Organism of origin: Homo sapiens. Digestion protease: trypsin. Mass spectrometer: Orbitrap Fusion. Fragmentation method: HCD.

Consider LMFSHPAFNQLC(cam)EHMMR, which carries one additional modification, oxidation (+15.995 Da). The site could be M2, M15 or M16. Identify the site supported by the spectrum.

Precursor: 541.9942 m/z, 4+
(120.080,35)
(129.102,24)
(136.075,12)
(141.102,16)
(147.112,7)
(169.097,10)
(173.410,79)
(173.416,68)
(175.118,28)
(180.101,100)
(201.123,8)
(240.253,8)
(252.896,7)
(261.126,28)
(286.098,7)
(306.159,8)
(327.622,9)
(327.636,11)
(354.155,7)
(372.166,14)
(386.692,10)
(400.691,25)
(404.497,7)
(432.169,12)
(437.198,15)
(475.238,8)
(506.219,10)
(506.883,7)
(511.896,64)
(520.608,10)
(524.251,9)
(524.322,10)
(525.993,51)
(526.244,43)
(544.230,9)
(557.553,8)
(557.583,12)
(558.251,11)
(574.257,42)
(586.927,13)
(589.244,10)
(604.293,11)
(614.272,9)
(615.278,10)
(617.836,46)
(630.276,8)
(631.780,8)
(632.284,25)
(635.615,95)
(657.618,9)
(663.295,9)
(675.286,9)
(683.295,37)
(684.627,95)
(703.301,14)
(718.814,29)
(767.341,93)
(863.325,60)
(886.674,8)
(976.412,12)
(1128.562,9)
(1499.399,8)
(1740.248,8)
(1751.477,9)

A modification at M2 accounts for y12+++ at 511.896, y15+++ at 635.615 and y12++ at 767.341, whereas one at M15 does not. The ion evidence from y12+++ at 511.896, y15+++ at 635.615 and y12++ at 767.341 matches a modified M2 and not a modification on M16. Localized to M2: LM(ox)FSHPAFNQLC(cam)EHMMR.

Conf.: 0.99
Peak annotations: immonium F 120.080 | int. PA-CO 141.102 | int. PA 169.097 | y1 175.118 | b2 261.126 | y2 306.159 | int. FSH-H2O 354.155 | int. FSH 372.166 | b7++ 400.691 | y6++ 432.169 | y3 437.198 | y12+++ 511.896 | p-CH4SO++++ 525.993 | p-CH4SO++++ isotope 526.244 | y8-NH3++ 544.230 | y13+++ 557.583 | y4 574.257 | a5 604.293 | b5-H2O 614.272 | b5 632.284 | y15+++ 635.615 | y10++ 683.295 | y16+++ 684.627 | y5 703.301 | y11++ 718.814 | y12++ 767.341 | y6 863.325 | y7 976.412